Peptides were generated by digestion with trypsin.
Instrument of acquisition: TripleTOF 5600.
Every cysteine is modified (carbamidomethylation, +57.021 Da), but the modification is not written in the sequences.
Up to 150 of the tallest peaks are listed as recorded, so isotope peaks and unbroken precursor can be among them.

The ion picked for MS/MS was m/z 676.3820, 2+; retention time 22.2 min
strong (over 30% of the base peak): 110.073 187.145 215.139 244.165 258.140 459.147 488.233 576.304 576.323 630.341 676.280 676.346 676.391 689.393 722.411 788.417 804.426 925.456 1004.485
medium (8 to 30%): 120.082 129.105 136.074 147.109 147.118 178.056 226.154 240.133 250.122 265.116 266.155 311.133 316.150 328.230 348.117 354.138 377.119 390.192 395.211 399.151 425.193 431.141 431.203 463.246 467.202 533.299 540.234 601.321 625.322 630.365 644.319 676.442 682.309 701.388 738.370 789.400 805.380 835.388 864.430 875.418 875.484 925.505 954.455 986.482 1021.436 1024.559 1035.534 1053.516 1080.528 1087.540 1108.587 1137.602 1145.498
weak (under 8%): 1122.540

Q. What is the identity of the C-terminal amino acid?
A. That is lysine (K).

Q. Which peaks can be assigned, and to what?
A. 244.165: y2+; 533.299: y5+; 630.341: y6+; 701.388: y7+; 788.417: y8+; 925.456: y9+; 463.246: y9++; 1024.559: y10+; 215.139: b2+; 328.230: b3+; 722.411: b7+; 1108.587: b11+; 226.154: y2-H2O+; 187.145: a2+; 110.073: H immonium

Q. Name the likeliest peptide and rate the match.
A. TLLVHSAPSTTPK - 99%

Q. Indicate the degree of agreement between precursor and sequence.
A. We calculate m/z 676.3826, so the error is -0.9 ppm.

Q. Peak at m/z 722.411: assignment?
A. m/z 722.411 is b7+: the first 7 residues (TLLVHSA), charge 1+.

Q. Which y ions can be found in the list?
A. y2, y5, y6, y7, y8, y9 and y10.